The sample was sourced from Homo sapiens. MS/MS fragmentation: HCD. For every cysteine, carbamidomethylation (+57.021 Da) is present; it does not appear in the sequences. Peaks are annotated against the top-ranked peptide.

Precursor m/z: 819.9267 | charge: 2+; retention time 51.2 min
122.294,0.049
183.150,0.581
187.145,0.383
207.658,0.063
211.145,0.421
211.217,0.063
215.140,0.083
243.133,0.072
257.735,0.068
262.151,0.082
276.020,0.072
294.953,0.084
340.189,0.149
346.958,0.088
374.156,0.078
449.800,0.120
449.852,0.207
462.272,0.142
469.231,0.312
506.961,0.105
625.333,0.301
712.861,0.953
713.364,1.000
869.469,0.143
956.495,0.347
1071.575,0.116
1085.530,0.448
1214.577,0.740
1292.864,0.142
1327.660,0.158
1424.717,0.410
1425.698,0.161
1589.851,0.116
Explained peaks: {"713.364": "y12 2+ isotope", "712.861": "y12 2+", "1214.577": "y10", "183.150": "LP-CO internal", "1085.530": "y9", "211.145": "LP internal", "1424.717": "y12", "187.145": "a2", "956.495": "y8", "469.231": "PLEE internal", "625.333": "y5", "1327.660": "y11", "340.189": "PLE internal", "869.469": "y7", "462.272": "y4", "215.140": "b2", "262.151": "y2", "243.133": "LE internal"}
Assignment: TLPLEESMLYSISR, 0.99
Modifications: none
Molecular formula: C72H119N17O24S
Monoisotopic mass: 1637.8335 Da
Explained intensity: 81%
Bond coverage: 9 of 13
Taxon: Homo sapiens
Order taken from the database: T1-L2, M8-L9, S11-I12, S13-R14